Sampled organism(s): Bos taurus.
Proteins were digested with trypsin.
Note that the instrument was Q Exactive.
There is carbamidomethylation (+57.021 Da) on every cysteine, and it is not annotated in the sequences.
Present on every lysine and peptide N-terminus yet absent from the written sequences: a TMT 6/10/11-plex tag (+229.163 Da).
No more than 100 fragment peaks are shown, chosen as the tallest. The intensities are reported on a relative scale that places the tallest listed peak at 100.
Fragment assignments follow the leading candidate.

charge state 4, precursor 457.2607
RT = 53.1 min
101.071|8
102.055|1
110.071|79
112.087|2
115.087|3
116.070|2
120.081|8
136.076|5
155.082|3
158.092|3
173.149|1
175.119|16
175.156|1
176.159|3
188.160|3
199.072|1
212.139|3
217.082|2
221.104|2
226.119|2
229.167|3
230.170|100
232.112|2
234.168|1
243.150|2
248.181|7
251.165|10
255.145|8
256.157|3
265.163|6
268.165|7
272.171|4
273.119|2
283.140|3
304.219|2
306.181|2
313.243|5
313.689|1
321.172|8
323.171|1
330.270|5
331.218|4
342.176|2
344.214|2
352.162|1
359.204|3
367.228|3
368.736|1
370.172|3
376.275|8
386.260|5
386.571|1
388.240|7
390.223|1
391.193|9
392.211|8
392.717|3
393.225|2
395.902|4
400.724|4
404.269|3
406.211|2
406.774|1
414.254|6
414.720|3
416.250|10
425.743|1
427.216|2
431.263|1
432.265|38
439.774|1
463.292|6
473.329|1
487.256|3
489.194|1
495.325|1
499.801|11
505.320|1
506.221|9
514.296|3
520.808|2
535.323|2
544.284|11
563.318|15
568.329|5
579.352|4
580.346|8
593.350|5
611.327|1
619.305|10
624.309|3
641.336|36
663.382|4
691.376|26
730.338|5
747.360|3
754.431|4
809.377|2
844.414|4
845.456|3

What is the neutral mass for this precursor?
Taking the proton mass 1.00728 off the m/z and then multiplying by 4 gives 1825.014 Da.

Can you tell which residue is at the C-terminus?
R = arginine.

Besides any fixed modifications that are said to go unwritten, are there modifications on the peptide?
None to report.

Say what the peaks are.
mz,ion
175.119,y1
272.171,y2
359.204,y3
544.284,y5
641.336,y6
321.172,y6^2
499.801,y7^2
568.329,y8^2
416.250,b1
563.318,b2
691.376,b3
414.720,b4^2
593.350,b5^2
395.902,b5^3
158.092,y1-NH3
255.145,y2-NH3
342.176,y3-NH3
624.309,y6-NH3
406.211,b4-NH3^2
535.323,a2
663.382,a3
155.082,PG internal
273.119,GQS internal
283.140,PGQ internal
370.172,PGQS internal
495.325,HK internal
101.071,Q immonium
110.071,H immonium
112.087,R-NH3 immonium
120.081,F immonium
230.170,cleaved tag

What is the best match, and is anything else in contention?
  WFQHKPGQSPR | very strong